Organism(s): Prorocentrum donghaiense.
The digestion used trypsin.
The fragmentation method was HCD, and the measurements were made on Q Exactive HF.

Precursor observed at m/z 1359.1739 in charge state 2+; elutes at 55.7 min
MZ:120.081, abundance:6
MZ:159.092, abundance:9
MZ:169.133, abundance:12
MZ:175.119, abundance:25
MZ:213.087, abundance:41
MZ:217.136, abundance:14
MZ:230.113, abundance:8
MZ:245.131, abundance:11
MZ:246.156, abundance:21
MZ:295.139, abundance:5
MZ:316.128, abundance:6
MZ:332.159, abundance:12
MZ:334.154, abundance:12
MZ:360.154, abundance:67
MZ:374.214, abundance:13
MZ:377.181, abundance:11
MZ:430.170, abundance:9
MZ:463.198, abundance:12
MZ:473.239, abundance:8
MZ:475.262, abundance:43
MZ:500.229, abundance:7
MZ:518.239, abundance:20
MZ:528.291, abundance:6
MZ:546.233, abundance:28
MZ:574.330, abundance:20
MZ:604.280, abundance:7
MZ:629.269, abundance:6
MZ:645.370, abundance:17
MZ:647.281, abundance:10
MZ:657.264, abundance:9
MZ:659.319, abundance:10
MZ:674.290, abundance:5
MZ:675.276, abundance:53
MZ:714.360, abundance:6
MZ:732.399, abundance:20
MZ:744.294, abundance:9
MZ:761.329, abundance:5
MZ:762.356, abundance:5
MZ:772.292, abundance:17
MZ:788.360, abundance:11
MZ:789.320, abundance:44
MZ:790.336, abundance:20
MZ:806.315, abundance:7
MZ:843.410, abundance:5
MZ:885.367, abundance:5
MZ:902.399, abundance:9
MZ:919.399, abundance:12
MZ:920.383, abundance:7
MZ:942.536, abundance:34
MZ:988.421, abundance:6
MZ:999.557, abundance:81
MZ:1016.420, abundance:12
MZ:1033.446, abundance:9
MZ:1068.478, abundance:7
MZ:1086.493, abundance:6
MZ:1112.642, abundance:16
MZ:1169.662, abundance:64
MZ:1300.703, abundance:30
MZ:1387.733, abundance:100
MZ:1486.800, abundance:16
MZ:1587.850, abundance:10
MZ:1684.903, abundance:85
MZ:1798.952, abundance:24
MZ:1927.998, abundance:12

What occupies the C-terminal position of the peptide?
It is arginine (R).

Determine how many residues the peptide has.
It contains 25 residues.

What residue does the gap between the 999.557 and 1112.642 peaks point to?
With a residue mass of 113.084, leucine or isoleucine (L/I) matches the gap of 113.085.

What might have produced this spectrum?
{"LMPDFWENPTVSMGLGPLSAVTQAR": "very strong"}

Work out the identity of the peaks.
175.119 y1, 246.156 y2, 374.214 y3, 475.262 y4, 574.330 y5, 645.370 y6, 732.399 y7, 942.536 y9, 999.557 y10, 1112.642 y11, 1169.662 y12, 1300.703 y13, 1387.733 y14, 1486.800 y15, 1587.850 y16, 1684.903 y17, 1798.952 y18, 1927.998 y19, 245.131 b2, 604.280 b5, 919.399 b7, 1033.446 b8, 1016.420 b8-NH3, 217.136 a2, 213.087 int PD, 230.113 int TQ, 316.128 int WE, 334.154 int FW, 360.154 int PDF, 430.170 int WEN, 463.198 int FWE, 546.233 int PDFW, 675.276 int PDFWE, 789.320 int PDFWEN, 120.081 F immonium, 159.092 W immonium

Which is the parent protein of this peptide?
EF-hand domain-containing protein (PCOR1329_LOCUS7427, A0ABN9Q086, Prorocentrum cordatum), residues 383 to 407; number of other genes with the same peptide: 1.